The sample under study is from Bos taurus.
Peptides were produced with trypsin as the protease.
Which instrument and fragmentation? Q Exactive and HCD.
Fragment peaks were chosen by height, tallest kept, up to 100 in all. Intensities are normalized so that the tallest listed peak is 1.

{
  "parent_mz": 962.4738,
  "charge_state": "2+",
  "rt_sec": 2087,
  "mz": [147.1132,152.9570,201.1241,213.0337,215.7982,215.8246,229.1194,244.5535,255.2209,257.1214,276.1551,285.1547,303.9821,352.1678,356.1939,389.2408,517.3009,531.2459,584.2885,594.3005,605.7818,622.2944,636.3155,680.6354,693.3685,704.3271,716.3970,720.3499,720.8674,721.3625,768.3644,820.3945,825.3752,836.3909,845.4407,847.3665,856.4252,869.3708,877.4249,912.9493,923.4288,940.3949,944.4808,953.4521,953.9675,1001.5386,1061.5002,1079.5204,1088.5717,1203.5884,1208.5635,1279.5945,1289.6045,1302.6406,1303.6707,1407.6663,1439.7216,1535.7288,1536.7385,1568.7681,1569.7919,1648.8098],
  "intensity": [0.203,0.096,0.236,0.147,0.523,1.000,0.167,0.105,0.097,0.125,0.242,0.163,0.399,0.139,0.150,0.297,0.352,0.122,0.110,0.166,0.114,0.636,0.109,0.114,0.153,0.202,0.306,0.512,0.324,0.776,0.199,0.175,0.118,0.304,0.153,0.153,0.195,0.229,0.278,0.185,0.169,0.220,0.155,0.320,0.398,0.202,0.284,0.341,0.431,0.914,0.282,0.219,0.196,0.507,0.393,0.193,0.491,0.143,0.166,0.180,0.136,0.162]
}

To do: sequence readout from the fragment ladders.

For the precursor at m/z 962.4738 in charge state 2+, the neutral mass is 1922.933 Da.

For the y series, read from the C-terminus and start from water plus a proton (19.018):
y1 147.1132: +128.0954 = K
y2 276.1551: +129.0419 = E
y3 389.2408: +113.0857 = L/I
y4 517.3009: +128.0601 = Q
y6 716.3970: +199.0961 = possibly A + Q (order not shown)
y7 845.4407: +129.0437 = E
y 1001.5386: +156.0979 = possibly R, or G + V (order not shown)
y 1088.5717: +87.0331 = S
y 1203.5884: +115.0167 = D
y 1302.6406: +99.0522 = V
The whole peptide (MH+) lies 621.30 above the last y ion, matching a gap of unknown composition

We read the b series from the N-terminus, starting from a proton (1.007):
b 285.1547: +284.1474 = possibly Q + R (order not shown)
b 356.1939: +71.0392 = A
b 622.2944: +266.1005 = possibly E + H (order not shown)
b 721.3625: +99.0681 = V
b 836.3909: +115.0284 = D
b 923.4288: +87.0379 = S
b 1079.5204: +156.0916 = possibly R, or G + V (order not shown)
b 1208.5635: +129.0431 = E
b 1279.5945: +71.0310 = A
b 1407.6663: +128.0718 = Q
b 1535.7288: +128.0625 = Q
b 1648.8098: +113.0810 = L/I
The last b ion falls 257.12 short of MH+ minus water, which corresponds to possibly A + W, or E + K, or E + Q (order not shown)

From these steps alone: (284.1474 Da)A(266.1005 Da)VDS(156.0916 Da)EAQQLEK. Any L could be I.

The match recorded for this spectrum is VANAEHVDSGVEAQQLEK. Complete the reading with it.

284.1474 Da is VAN, whose residues add up to 284.148.
266.1005 Da is EH, whose residues add up to 266.102.
156.0916 Da is GV, whose residues add up to 156.090.
Calculated mass 1922.933 Da; observed 1922.933 Da.

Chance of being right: 0.99
Ion assignments: 147.1132 is y1, 201.1241 is internal VE-CO, 229.1194 is internal VE, 276.1551 is y2, 285.1547 is b3, 356.1939 is b4, 389.2408 is y3, 517.3009 is y4, 531.2459 is b11-H2O++, 594.3005 is a6, 622.2944 is b6, 693.3685 is a7, 704.3271 is b14++, 716.3970 is y6, 720.3499 is y13++, 721.3625 is b7, 768.3644 is b15++, 820.3945 is y15++, 836.3909 is b8, 845.4407 is y7, 877.4249 is y16++, 912.9493 is y17++, 923.4288 is b9, 953.4521 is p-H2O++, 953.9675 is p-NH3++, 1001.5386 is y9, 1061.5002 is b11-H2O, 1079.5204 is b11, 1088.5717 is y10, 1203.5884 is y11, 1208.5635 is b12, 1279.5945 is b13, 1302.6406 is y12, 1407.6663 is b14, 1439.7216 is y13, 1535.7288 is b15, 1536.7385 is b15 iso1, 1568.7681 is y14, 1648.8098 is b16